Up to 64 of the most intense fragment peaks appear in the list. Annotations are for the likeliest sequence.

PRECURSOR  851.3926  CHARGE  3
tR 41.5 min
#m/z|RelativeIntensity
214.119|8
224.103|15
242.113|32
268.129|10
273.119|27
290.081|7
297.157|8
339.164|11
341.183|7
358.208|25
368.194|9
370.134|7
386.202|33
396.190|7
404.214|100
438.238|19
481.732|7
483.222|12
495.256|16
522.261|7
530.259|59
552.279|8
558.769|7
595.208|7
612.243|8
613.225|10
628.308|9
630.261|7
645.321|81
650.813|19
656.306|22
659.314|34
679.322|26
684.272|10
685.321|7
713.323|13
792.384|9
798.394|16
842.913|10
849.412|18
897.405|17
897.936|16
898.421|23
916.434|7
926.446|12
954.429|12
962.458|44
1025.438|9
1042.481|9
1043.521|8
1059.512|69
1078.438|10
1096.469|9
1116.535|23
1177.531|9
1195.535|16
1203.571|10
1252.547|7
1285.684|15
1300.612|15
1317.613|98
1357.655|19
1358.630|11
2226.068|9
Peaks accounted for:
242.113 int. P[Oxidation]GA
268.129 int. GPP[Oxidation]
273.119 int. GASG
297.157 int. AAGP
339.164 int. AGPP[Oxidation]
341.183 int. P[Oxidation]GAV
438.238 int. PP[Oxidation]GAV
483.222 int. P[Oxidation]GAP[Oxidation]GA
495.256 int. PP[Oxidation]GAVG
530.259 y_11++
558.769 y_12++
612.243 b_8-H2O
613.225 b_8-NH3
650.813 y_14++
679.322 y_15++
849.412 y_19++
897.936 y_20++
926.446 y_21++
1025.438 b_13
1042.481 y_11-NH3
1059.512 y_11
1096.469 b_14
1116.535 y_12
1177.531 b_15-H2O
1195.535 b_15
1203.571 y_13
1252.547 b_16
1300.612 y_14
1357.655 y_15
Likeliest peptide: GNDGASGAAGPP[Oxidation]GAVGPSGP[Oxidation]P[Oxidation]GFP[Oxidation]GAP[Oxidation]GAK, toss-up
Precursor neutral mass: 2551.156 Da

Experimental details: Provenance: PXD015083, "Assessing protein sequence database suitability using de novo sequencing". The study evaluates automated de novo peptide sequencing as a way to judge whether tandem mass spectra contain peptide spectra and whether a protein sequence database suits a sample from unsequenced species or mixed communities. Various samples were analysed, including human cells, nematodes, insects, cave bear bone, fish hydrogel and glacial silt; this run is the ampullae of Lorenzini hydrogel from a little skate. Conditions of this sample: organism: Leucoraja erinacea (little skate); material: ampullae of Lorenzini hydrogel; extract: tryptic digest, MCX solid phase extraction. The protein sample was treated with trypsin for digestion. Fragmentation technique: HCD.